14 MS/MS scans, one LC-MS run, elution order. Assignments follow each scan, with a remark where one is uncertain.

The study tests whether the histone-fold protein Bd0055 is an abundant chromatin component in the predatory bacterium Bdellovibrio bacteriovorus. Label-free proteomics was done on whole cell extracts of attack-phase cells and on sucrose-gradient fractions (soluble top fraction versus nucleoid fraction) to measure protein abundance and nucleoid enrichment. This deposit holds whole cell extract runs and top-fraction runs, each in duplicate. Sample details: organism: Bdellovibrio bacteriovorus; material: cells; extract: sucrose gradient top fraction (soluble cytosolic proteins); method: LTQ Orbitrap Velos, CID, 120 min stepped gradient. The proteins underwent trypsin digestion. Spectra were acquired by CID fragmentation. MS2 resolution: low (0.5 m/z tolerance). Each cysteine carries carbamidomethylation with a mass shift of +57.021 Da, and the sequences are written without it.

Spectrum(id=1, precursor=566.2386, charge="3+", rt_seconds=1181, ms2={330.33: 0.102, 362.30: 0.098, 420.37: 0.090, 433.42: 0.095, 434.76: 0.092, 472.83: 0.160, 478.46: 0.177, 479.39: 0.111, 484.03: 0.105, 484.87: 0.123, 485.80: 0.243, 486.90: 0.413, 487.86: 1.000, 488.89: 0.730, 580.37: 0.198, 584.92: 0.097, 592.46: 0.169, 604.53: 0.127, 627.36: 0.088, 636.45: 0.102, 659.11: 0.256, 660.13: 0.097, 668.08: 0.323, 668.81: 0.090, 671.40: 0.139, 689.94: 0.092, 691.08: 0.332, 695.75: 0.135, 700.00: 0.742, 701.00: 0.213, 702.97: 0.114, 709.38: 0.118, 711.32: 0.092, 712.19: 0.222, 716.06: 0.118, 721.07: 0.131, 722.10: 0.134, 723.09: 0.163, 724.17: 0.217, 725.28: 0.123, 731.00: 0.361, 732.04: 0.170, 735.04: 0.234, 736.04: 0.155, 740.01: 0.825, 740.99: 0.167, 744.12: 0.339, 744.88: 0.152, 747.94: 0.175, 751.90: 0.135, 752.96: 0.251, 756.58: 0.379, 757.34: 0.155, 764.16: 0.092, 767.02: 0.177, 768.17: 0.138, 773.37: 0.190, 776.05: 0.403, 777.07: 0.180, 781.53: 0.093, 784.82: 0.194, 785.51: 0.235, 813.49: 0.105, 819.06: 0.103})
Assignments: no ion series assigned
Proposed sequence: unassigned

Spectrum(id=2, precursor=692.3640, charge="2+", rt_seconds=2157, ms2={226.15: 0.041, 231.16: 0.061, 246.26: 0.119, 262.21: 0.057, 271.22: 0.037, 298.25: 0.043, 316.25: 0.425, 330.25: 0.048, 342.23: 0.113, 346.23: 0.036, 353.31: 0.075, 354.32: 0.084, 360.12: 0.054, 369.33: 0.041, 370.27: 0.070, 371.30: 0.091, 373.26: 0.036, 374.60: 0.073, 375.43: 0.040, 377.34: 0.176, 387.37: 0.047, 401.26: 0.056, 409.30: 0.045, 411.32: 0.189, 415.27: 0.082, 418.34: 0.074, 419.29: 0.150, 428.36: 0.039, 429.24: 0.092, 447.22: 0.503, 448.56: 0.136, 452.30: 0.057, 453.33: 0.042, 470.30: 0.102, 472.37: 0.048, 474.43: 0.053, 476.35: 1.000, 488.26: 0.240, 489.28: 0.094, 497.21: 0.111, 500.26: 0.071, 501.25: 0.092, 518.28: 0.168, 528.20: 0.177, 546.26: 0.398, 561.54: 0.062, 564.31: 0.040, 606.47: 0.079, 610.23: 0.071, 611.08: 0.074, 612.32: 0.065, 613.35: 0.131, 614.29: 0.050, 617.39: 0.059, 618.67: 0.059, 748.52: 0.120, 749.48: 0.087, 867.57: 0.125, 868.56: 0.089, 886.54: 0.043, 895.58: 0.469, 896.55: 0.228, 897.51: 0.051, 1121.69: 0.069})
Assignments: no ion series assigned
Proposed sequence: not identified

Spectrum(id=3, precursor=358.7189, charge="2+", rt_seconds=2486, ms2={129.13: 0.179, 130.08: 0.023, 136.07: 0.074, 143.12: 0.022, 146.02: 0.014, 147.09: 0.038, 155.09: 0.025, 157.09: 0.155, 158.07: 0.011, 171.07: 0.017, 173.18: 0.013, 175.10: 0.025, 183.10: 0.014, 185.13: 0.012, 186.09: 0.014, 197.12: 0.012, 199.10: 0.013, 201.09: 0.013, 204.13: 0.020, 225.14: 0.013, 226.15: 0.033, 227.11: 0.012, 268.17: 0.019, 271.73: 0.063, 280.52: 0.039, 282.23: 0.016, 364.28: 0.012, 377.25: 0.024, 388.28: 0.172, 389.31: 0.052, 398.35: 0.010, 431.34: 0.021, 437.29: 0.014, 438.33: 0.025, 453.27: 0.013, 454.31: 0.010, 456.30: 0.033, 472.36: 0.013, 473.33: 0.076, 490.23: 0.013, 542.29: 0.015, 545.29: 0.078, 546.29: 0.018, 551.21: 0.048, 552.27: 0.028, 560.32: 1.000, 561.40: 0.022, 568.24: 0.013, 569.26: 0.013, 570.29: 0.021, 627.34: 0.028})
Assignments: 147.09 = y1; 473.33 = y5; 560.32 = y6; 157.09 = b2; 570.29 = b7; 226.15 = b3-18; 438.33 = b5-18; 129.13 = a2 or y1-18; 561.40 = y6 isotope
Proposed sequence: GVSIVGGK
Certainty: leaning

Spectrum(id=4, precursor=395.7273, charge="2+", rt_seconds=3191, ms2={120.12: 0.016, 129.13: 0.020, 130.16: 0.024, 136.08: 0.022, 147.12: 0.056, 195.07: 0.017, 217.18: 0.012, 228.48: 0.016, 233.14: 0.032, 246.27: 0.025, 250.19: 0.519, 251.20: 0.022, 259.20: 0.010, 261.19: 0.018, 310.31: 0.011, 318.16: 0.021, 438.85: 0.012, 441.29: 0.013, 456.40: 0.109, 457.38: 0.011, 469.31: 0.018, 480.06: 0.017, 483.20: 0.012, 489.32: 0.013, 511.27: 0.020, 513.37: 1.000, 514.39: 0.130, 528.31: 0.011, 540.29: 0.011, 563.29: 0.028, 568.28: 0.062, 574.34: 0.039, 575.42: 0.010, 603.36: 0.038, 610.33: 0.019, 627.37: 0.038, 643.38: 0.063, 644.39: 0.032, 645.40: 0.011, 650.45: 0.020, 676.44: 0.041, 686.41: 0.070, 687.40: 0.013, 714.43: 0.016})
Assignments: 147.12 = y1; 246.27 = y2; 456.40 = y4; 513.37 = y5; 676.44 = y6; 644.39 = b6; 129.13 = y1-18; 130.16 = y1-17; 318.16 = b3-17; 627.37 = b6-17; 250.19 = a2; 136.08 = Y immonium; 457.38 = y4 isotope; 514.39 = y5 isotope; 645.40 = b6 isotope
Proposed sequence: NYGPLVK
Certainty: fairly confident
Molecular formula: C37H59N9O10
Intensity explained: 76%
Backbone bonds with an ion: 5 of 6
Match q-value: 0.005
Order not shown by the fragments: P4-L5

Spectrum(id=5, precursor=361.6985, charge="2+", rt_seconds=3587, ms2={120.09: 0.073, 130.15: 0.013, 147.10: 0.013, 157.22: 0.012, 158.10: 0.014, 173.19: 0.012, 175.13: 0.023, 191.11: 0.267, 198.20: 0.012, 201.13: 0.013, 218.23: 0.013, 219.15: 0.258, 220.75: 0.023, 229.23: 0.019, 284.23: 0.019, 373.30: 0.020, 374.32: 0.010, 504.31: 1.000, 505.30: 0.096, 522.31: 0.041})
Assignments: 147.10 = y1; 218.23 = y2; 504.31 = y5; 219.15 = b2; 505.30 = b5; 191.11 = a2; 120.09 = F immonium
Proposed sequence: AFTGQAK
Certainty: tentative

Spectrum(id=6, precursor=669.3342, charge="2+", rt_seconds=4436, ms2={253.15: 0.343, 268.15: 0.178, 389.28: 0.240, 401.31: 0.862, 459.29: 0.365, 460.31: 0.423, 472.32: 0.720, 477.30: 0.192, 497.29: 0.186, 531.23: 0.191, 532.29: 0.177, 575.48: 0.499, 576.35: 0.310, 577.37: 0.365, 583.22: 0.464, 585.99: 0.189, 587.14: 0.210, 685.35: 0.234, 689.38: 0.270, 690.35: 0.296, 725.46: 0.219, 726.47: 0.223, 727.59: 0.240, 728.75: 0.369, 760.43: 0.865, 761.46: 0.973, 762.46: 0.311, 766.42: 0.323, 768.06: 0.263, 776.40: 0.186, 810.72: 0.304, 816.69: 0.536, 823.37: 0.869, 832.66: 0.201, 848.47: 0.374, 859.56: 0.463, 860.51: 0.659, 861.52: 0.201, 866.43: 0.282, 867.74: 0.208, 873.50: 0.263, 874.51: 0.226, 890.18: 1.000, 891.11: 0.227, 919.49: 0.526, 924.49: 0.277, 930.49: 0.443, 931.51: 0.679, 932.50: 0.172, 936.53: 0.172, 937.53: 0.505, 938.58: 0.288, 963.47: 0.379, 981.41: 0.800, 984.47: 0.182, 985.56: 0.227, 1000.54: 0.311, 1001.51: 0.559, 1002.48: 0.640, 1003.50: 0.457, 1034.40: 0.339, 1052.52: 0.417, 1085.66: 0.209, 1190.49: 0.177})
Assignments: 401.31 = y3; 472.32 = y4; 766.42 = y6; 823.37 = y7; 924.49 = y8; 981.41 = y9; 1052.52 = y10; 866.43 = b9; 937.53 = b10; 268.15 = b3-18; 497.29 = b6-18; 685.35 = b8-18; 848.47 = b9-18; 919.49 = b10-18; 938.58 = b10 isotope
Proposed sequence: ATIAGTGMYAPER
Certainty: confident
Molecular formula: C57H92N16O19S
Intensity explained: 28%
Backbone bonds with an ion: 7 of 12
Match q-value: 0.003
Order not shown by the fragments: A1-I3, M8-Y9, P11-R13

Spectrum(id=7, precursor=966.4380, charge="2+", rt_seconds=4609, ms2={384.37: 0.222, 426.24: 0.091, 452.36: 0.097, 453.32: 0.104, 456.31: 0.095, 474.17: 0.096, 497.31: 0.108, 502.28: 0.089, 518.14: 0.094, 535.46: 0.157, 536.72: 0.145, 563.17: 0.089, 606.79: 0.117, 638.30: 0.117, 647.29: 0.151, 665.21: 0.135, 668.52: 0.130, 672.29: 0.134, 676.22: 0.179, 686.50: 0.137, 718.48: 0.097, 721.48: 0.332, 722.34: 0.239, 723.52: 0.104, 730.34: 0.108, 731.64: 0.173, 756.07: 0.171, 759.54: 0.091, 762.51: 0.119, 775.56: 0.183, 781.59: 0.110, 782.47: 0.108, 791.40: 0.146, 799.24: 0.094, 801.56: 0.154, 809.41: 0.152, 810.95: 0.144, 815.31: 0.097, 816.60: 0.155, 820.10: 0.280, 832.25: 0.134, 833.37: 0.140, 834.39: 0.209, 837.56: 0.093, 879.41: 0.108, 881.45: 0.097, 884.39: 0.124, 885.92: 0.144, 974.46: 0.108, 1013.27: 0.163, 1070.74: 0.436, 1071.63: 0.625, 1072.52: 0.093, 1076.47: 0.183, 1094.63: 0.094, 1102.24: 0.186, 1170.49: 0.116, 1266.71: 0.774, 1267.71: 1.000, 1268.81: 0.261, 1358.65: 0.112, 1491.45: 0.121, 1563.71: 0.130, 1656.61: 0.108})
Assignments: no ion series assigned
Proposed sequence: none found

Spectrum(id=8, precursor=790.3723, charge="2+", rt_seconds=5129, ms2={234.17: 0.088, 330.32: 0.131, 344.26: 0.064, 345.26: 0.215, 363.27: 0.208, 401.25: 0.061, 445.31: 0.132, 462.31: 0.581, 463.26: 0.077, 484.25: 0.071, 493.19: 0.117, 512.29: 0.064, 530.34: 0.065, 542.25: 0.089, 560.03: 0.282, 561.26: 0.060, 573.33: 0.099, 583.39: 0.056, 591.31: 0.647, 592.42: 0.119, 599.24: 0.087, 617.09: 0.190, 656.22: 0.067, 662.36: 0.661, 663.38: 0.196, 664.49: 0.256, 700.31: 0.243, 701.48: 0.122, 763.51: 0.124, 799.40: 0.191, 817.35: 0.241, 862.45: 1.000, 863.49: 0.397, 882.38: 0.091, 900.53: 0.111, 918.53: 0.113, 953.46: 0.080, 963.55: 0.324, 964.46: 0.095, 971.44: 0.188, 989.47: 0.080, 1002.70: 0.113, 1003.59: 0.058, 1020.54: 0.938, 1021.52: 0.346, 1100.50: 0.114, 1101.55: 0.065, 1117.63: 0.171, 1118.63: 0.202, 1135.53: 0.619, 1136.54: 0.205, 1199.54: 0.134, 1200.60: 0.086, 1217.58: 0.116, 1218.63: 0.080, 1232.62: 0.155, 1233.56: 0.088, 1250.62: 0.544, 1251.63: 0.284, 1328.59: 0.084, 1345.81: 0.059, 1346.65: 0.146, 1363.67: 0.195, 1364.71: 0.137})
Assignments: no ion series assigned
Proposed sequence: no reliable match

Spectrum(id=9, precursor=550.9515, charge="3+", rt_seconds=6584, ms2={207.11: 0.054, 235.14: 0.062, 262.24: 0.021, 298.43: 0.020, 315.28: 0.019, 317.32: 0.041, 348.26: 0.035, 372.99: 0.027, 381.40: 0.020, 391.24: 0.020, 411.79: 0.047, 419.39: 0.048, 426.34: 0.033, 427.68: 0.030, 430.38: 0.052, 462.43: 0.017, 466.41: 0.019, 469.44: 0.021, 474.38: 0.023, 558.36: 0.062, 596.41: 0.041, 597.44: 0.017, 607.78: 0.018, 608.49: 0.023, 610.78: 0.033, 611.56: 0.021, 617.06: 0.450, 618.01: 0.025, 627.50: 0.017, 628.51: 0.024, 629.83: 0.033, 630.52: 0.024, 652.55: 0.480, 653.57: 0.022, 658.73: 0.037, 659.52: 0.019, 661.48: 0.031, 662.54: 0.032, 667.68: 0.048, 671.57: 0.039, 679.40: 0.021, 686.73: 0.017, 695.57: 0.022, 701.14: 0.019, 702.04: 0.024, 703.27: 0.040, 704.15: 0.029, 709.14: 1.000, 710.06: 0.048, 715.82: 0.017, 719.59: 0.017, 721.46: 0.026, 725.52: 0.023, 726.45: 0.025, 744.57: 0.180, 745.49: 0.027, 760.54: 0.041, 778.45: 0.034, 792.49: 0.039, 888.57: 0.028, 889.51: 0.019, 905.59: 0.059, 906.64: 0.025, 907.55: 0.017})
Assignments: 262.24 = y2; 474.38 = y4; 617.06 = y10^2; 652.55 = y11^2; 709.14 = y12^2; 744.57 = y13^2; 235.14 = b2; 348.26 = b3; 419.39 = b4; 207.11 = a2
Proposed sequence: YAIAPAFTWRPDDK
Certainty: fairly confident
Molecular formula: C78H111N19O21
Intensity explained: 60%
Backbone bonds with an ion: 6 of 13
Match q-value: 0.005
Order not shown by the fragments: P5-R10, P11-D12, D13-K14

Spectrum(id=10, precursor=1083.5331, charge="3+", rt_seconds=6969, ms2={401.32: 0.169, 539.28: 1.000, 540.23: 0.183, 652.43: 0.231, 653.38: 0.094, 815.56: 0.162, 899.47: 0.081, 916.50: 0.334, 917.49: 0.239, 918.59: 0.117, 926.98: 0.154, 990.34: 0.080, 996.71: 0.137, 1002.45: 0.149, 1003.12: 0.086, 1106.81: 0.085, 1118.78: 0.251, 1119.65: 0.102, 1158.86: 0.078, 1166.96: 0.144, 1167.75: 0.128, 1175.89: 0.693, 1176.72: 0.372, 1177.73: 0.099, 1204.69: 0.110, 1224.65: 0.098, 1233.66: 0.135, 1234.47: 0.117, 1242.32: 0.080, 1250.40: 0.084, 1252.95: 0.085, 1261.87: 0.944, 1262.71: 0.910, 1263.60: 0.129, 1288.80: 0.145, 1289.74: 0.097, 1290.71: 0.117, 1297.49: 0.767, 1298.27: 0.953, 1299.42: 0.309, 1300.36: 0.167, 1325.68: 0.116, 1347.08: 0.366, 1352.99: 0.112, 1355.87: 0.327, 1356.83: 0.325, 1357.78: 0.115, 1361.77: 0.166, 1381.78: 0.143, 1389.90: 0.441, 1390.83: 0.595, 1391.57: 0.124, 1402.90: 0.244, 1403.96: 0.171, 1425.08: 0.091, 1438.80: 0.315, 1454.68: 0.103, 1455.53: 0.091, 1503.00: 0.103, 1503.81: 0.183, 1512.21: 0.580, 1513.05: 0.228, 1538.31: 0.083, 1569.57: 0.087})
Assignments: no ion series assigned
Proposed sequence: no confident match

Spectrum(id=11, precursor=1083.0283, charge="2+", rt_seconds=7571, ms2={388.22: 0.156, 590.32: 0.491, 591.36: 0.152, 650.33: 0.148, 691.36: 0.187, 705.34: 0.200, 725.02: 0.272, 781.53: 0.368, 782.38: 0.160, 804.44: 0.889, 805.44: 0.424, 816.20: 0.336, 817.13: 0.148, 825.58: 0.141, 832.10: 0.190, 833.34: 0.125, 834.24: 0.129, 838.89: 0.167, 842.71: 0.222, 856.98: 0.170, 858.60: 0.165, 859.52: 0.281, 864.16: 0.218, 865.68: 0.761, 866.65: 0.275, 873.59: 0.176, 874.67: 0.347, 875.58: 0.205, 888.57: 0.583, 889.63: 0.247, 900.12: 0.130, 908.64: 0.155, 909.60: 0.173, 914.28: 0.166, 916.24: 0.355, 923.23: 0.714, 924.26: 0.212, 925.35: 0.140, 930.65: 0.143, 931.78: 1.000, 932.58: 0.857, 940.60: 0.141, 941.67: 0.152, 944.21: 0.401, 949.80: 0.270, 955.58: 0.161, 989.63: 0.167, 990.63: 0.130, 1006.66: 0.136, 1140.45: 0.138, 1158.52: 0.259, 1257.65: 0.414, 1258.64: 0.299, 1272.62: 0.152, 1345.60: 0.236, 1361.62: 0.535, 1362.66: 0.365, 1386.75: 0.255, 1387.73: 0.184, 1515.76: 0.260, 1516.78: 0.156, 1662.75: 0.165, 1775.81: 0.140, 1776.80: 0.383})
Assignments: no ion series assigned
Proposed sequence: none found

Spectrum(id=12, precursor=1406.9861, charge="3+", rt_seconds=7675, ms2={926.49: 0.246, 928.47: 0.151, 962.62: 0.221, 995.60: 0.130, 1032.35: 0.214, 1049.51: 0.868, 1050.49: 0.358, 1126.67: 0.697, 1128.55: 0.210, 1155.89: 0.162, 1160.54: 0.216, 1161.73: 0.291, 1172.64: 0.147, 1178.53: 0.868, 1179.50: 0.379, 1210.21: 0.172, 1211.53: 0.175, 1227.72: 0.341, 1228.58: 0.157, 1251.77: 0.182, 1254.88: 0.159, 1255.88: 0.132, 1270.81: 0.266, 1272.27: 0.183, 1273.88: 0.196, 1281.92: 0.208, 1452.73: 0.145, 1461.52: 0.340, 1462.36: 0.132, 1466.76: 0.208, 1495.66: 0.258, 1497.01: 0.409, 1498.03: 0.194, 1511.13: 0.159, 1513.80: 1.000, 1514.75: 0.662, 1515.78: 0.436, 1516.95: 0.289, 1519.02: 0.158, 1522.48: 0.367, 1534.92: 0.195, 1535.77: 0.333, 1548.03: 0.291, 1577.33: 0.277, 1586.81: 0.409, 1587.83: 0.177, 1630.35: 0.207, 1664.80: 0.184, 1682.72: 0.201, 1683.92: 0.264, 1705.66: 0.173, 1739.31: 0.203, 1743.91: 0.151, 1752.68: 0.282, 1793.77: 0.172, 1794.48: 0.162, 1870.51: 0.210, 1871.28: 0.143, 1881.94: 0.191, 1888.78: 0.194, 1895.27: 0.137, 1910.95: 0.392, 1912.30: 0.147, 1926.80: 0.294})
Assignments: 962.62 = y8; 1049.51 = y9; 1178.53 = y10; 1461.52 = y26^2; 1497.01 = y27^2; 926.49 = b8; 1126.67 = b10; 1227.72 = b11; 1513.80 = b15; 1160.54 = y10-18; 1664.80 = y14-17; 995.60 = b9-18; 1793.77 = y15-17 or b33^2; 1050.49 = y9 isotope; 1179.50 = y10 isotope; 1228.58 = b11 isotope; 1514.75 = b15 isotope
Proposed sequence: REDGQINLSLTAGGTPGAMDFYNEFQDIESSNQTEQQK
Certainty: fairly confident
Molecular formula: C177H272N50O68S
Intensity explained: 41%
Backbone bonds with an ion: 8 of 37
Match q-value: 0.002
Order not shown by the fragments: R1-L8, S9-L10, G13-T15, P16-I28, S31-K38

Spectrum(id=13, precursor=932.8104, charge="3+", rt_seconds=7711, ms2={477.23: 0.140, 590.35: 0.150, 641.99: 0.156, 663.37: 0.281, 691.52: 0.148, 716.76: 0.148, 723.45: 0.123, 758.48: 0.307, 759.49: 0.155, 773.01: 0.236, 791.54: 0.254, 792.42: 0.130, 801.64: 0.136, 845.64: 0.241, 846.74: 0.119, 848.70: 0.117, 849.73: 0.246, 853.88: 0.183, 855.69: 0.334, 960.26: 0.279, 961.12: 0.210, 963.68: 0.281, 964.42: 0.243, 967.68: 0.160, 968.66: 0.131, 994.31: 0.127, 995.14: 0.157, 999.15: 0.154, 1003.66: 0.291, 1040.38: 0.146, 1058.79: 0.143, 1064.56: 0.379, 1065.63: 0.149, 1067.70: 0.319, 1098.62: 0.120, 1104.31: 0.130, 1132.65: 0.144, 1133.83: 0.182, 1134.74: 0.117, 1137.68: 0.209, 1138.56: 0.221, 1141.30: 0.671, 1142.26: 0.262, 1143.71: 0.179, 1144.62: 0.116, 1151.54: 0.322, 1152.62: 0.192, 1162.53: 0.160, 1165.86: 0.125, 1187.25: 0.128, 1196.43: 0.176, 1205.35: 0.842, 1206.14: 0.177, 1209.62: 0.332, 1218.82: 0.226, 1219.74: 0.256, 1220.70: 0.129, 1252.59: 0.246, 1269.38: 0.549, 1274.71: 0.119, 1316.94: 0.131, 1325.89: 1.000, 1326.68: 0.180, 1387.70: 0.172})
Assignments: 663.37 = y5; 1064.56 = y8; 1151.54 = y9; 1252.59 = y10; 691.52 = b12^2; 773.01 = b13^2; 960.26 = b16^2; 1003.66 = b17^2; 1067.70 = b18^2; 1141.30 = b19^2; 1205.35 = b20^2; 1269.38 = b21^2; 1325.89 = b22^2; 791.54 = y6 or y13-18^2; 1065.63 = y8 isotope; 1152.62 = y9 isotope
Proposed sequence: VDPQWAIHYSLAYTSWSQFQQLK
Certainty: leaning

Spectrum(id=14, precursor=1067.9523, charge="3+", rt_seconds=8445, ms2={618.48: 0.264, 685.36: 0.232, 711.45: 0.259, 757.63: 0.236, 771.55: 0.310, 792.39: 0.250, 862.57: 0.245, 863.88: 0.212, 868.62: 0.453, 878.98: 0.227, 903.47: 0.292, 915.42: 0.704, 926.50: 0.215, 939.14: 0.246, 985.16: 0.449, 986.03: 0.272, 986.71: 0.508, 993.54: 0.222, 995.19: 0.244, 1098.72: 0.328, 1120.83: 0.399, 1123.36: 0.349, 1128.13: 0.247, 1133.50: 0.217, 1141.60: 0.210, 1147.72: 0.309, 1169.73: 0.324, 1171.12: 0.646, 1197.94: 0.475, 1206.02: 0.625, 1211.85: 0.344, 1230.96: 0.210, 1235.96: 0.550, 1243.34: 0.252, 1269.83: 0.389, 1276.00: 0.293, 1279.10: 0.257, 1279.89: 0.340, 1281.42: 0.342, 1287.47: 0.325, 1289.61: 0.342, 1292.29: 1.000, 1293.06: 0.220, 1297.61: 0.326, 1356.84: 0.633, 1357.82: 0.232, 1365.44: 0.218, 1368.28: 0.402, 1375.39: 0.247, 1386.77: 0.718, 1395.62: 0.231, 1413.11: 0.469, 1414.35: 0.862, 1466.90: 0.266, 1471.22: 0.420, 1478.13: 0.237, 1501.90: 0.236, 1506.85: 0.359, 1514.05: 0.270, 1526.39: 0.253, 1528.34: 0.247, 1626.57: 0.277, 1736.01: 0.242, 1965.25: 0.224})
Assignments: no ion series assigned
Proposed sequence: none found